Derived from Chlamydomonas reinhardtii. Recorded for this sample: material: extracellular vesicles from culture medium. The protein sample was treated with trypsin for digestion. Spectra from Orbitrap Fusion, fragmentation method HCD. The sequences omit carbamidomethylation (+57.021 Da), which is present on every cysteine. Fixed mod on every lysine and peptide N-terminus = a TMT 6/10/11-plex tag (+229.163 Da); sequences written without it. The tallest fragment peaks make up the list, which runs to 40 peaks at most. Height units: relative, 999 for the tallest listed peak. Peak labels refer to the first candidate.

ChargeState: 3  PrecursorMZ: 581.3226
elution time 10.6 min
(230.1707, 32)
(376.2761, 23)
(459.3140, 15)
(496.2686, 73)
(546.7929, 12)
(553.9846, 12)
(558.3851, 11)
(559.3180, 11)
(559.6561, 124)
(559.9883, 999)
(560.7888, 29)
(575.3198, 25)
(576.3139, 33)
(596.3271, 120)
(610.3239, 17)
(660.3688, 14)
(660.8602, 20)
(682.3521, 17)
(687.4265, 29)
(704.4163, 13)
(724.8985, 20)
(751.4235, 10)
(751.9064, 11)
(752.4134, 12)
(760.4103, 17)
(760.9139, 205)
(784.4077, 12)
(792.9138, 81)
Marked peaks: 376.2761 is y1; 751.4235 is y4; 496.2686 is b4^2; 560.7888 is b5^2; 610.3239 is b6^2; 459.3140 is y2-CH4SO; 558.3851 is y3-CH4SO; 687.4265 is y4-CH4SO; 559.9883 is p-CH4SO^3; 575.3198 is p-H2O^3; 230.1707 is intact tag
Rank 1: ECKDEVM[Oxidation]K - fairly high
Modifications: oxidation on M7; Chemical formula: C65[13C]12H131N14[15N]3O23S2; Monoisotopic mass: 1740.9359 Da; Bond coverage: 4 of 7; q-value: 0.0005; Protein: Golgi apparatus protein 1 (CHLRE_01g005050v5, A8JFZ2); Position in protein: 462-469; Protein's organism: Chlamydomonas reinhardtii